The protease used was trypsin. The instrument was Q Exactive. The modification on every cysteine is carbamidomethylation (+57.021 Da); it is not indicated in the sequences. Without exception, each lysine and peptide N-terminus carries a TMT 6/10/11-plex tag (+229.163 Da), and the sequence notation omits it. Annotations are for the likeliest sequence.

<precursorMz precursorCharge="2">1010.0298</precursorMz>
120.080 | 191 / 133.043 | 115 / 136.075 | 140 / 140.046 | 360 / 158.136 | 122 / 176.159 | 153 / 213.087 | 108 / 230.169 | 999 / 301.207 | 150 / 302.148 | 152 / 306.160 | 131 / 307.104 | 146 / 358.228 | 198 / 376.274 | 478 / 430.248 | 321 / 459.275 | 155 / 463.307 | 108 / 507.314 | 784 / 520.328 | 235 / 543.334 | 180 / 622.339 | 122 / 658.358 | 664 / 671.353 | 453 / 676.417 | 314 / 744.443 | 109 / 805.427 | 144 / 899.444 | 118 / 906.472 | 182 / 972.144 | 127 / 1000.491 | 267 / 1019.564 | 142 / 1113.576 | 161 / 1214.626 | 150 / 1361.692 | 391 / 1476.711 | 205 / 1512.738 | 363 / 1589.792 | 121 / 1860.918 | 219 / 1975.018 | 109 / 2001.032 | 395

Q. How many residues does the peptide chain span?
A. A total of 13 residues.

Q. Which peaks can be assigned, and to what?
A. [(230.169, "cleaved tag"), (507.314, "y2"), (658.358, "b4"), (376.274, "y1"), (1361.692, "y9"), (1512.738, "b11"), (430.248, "b2"), (1000.491, "y6"), (1476.711, "y10"), (120.080, "imm(F)"), (906.472, "b6"), (543.334, "b3"), (1113.576, "y7"), (1214.626, "y8"), (301.207, "b1"), (805.427, "b5"), (1019.564, "b7"), (136.075, "imm(Y)"), (622.339, "y3"), (1589.792, "y11"), (899.444, "y5")]

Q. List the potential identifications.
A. AELDFTLTNYDMK (99%)

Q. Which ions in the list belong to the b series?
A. b1, b2, b3, b4, b5, b6, b7 and b11.